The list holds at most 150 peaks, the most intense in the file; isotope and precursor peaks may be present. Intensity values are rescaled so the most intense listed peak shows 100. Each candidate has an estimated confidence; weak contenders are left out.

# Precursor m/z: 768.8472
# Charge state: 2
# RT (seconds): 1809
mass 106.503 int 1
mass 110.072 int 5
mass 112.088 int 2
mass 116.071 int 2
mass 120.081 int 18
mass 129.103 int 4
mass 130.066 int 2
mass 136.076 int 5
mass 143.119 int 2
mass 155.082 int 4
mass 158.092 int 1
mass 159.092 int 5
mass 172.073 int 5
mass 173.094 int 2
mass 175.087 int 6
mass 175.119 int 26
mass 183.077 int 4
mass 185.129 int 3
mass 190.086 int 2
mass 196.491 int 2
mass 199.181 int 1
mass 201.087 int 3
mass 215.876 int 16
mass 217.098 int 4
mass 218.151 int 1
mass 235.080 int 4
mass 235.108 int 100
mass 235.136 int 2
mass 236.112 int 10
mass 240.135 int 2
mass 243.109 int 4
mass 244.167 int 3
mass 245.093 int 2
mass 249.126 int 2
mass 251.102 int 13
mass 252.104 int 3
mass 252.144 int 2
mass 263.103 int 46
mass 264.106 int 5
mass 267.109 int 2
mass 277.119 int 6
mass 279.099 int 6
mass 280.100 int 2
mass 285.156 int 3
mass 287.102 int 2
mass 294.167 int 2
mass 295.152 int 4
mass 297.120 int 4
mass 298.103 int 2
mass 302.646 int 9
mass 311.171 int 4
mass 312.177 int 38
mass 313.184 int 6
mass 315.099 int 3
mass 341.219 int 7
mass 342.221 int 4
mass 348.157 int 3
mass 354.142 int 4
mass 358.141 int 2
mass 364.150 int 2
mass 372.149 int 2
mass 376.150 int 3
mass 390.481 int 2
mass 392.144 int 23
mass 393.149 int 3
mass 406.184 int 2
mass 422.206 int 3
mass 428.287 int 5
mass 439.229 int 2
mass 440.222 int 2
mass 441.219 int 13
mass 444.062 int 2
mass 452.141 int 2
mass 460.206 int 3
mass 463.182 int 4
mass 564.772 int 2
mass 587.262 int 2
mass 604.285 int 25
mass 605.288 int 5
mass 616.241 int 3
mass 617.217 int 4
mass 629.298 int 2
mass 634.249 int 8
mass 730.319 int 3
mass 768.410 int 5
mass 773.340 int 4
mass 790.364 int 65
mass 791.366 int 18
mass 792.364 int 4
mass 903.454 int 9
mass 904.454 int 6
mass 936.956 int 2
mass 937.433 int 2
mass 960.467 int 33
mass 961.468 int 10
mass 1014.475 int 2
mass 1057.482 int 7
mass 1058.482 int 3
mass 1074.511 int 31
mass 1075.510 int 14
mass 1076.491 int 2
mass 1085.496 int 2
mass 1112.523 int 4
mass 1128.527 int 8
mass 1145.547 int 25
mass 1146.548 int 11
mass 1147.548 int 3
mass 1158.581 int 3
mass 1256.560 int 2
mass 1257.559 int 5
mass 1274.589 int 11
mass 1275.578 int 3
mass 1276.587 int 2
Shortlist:
* DFEANGIWYEHR (confident, 99%)
Modifications: none
Elemental formula: C70H93N19O21
Neutral mass: 1535.680 Da
Order taken from the database: D1-F2
Peaks accounted for: 110.072 -> H immonium; 112.088 -> R-NH3 immonium; 120.081 -> F immonium; 136.076 -> Y immonium; 158.092 -> y1-NH3; 159.092 -> W immonium; 172.073 -> internal NG; 173.094 -> internal EA-CO; 175.119 -> y1; 183.077 -> internal EA-H2O; 201.087 -> internal EA; 235.108 -> a2; 236.112 -> a2 isotope; 243.109 -> internal ANG; 245.093 -> b2-H2O; 263.103 -> b2; 264.106 -> b2 isotope; 267.109 -> internal EH; 277.119 -> internal FE; 285.156 -> internal NGI; 294.167 -> y2-H2O; 295.152 -> y2-NH3; 312.177 -> y2; 313.184 -> y2 isotope; 348.157 -> internal FEA; 364.150 -> a3; 372.149 -> internal EANG; 392.144 -> b3; 393.149 -> b3 isotope; 441.219 -> y3; 463.182 -> b4; 587.262 -> y4-NH3; 604.285 -> y4; 605.288 -> y4 isotope; 616.241 -> b6-H2O; 617.217 -> b6-NH3; 634.249 -> b6; 773.340 -> y5-NH3; 790.364 -> y5; 791.366 -> y5 isotope; 792.364 -> y5 2nd isotope; 903.454 -> y6; 904.454 -> y6 isotope; 960.467 -> y7; 961.468 -> y7 isotope; 1057.482 -> y8-NH3; 1058.482 -> y8-NH3 isotope; 1074.511 -> y8; 1075.510 -> y8 isotope; 1128.527 -> y9-NH3; 1145.547 -> y9; 1146.548 -> y9 isotope; 1147.548 -> y9 2nd isotope; 1257.559 -> y10-NH3; 1274.589 -> y10

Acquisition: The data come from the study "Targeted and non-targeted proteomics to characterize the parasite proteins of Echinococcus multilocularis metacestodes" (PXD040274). Material from Echinococcus multilocularis was analysed. Recorded for this sample: material: metacestode vesicle tissue; method: nanoLC C18, Q Exactive, data-dependent label-free. The proteins had been digested by trypsin. Acquired with HCD fragmentation.